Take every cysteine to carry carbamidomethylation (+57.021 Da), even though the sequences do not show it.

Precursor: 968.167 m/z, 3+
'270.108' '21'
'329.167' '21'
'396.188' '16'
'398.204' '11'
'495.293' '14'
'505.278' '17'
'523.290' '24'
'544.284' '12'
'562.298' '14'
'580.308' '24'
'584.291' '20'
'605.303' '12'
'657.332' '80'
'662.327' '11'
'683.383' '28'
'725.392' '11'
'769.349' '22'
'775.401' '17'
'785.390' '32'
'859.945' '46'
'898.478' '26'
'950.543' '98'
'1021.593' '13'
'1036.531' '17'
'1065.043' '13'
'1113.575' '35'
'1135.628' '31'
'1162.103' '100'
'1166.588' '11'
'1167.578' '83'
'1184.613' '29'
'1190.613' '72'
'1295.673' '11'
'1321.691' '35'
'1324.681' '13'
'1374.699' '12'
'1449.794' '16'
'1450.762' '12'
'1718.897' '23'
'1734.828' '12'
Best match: GPTGPIGPPGPAGQPGDKGEGGAPGLP(+15.99)GIAGPR (0.35)
Ion assignments:
mz,ion
683.383,y7
950.543,y10
1021.593,y11
1135.628,y13
1321.691,y15
1449.794,y16
725.392,y16^2+
1718.897,y19
859.945,y19^2+
1036.531,y23^2+
1065.043,y24^2+
1113.575,y25^2+
1162.103,y26^2+
1190.613,y27^2+
1295.673,y29^2+
1374.699,y31^2+
523.290,b6
580.308,b7
1184.613,b14
505.278,b6-18
562.298,b7-18
1166.588,b14-18
1167.578,b14-17
495.293,a6
270.108,int(PGD)
398.204,int(PGDK)

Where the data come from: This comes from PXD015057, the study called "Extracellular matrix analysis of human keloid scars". Sample origin: Homo sapiens. Conditions of this sample: material: dermis (de-epithelialized skin); extract: 4 M guanidine hydrochloride (integral ECM fraction). The enzyme used for digestion was trypsin. Acquisition instrument: Q Exactive.